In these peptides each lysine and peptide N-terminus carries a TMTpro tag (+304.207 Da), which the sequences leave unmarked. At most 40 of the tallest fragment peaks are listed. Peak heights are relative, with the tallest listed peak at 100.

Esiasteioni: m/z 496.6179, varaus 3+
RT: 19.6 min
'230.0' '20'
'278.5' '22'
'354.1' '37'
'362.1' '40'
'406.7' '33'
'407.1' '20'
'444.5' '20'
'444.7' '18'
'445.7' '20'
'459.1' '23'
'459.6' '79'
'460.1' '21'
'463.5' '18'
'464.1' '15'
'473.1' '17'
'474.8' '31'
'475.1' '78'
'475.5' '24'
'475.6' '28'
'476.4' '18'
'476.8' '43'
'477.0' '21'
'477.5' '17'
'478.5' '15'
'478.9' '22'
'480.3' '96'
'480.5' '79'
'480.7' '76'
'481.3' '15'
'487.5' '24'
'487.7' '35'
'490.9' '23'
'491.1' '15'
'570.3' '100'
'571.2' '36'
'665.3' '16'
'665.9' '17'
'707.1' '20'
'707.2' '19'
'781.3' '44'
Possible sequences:
* GPPPQHPLQGR (firm)
Modified residues: only the fixed ones
Calculated monoisotopic mass: 1486.8329 Da
Bonds covered: 5 of 10
Protein's organism: Homo sapiens
Observed mass: 1486.832 Da
Residues whose order the peaks leave open: P3-Q5, L8-R11
Peak labels: 473.1 is y4 | 570.3 is y5 | 707.2 is y6 | 354.1 is y6 2+ | 362.1 is b1 | 459.1 is b2 | 781.3 is b5 | 459.6 is b6 2+ | 490.9 is p-H2O 3+ | 571.2 is y5 M+1

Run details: The sample originates from Homo sapiens. Sample conditions: material: pluripotent stem cell chromatin; extract: anti-PCGF3+5 chromatin immunoprecipitation (RIME). Proteolysis was carried out with trypsin. How were the spectra acquired? On Orbitrap Fusion Lumos, using CID. Expect fragment mass errors of up to 0.5 m/z.